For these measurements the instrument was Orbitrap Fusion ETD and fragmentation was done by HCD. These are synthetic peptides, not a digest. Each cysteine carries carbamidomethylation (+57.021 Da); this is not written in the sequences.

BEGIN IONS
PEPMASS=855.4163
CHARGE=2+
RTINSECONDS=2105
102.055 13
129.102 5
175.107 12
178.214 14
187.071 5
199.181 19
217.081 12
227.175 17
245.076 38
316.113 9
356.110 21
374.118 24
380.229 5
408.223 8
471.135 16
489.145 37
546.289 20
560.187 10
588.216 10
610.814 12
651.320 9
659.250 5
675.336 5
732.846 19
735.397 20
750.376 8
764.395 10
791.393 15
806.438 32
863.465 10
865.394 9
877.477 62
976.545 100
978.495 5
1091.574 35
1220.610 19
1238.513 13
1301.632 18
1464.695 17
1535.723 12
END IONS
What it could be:
- LLLEHEAAVDEEDAVG - almost certain, 99%
Monoisotopic mass: 1708.8156 Da | Error: +1.5 ppm | Share of listed intensity explained: 77% | Backbone bonds with an ion: 10 of 15 | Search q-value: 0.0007 | Measured neutral mass: 1708.818 Da | Termini: one end was not made by the enzyme
Peak identities: 102.055 (Imm-E); 175.107 (y2); 187.071 (internal-DA); 199.181 (a2); 217.081 (internal-DE-CO); 227.175 (b2); 245.076 (internal-DE); 316.113 (internal-EDA); 356.110 (internal-DEE-H2O); 374.118 (internal-DEE); 489.145 (internal-DEED); 546.289 (b10²⁺); 610.814 (b11²⁺); 675.336 (b12²⁺); 732.846 (b13²⁺); 735.397 (b6); 806.438 (b7); 877.477 (b8); 976.545 (b9); 1091.574 (b10); 1220.610 (b11); 1464.695 (b13); 1535.723 (b14)